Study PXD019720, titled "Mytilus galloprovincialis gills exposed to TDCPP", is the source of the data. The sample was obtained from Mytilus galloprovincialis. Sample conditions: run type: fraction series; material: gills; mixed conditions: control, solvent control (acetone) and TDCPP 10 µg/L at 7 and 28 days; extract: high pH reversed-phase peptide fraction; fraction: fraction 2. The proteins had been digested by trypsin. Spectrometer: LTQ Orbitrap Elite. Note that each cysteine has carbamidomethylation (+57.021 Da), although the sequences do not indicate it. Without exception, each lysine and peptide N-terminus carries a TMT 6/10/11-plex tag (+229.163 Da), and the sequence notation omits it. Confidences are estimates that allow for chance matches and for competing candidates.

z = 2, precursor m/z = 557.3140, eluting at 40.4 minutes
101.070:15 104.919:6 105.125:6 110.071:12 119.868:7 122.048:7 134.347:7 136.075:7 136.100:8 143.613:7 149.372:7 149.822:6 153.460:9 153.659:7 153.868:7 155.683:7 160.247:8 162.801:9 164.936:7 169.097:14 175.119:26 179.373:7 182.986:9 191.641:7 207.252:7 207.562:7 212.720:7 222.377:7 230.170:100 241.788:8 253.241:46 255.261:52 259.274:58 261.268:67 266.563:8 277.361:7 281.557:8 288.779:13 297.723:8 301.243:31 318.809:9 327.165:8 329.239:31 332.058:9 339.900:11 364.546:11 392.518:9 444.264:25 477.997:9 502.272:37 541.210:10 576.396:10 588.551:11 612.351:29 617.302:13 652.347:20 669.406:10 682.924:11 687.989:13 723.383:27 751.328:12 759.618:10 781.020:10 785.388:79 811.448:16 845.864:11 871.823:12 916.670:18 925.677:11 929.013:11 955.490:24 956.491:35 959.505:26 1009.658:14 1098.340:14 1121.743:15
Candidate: VPADAQQR - 0.95
PTMs: only the fixed ones
Formula: C44[13C]4H81N14[15N]O15
Precursor mass error: -0.6 ppm
Matched intensity: 30%
Backbone bonds with an ion: 5 of 7
Protein match: Alpha-N-acetylglucosaminidase (MGAL_10B049483, A0A8B6CVJ3)
Location: 28-35
Species: Mytilus galloprovincialis
Residues the ladder does not order: P2-A3, A5-Q6
Marked peaks:
175.119 → y1 +R
502.272 → y4 +AQQ
617.302 → y5 +D
785.388 → y7 +PA
329.239 → b1 +V
612.351 → b4 +PAD
811.448 → b6 +AQ
301.243 → a1
101.070 → Imm-Q
230.170 → cleaved tag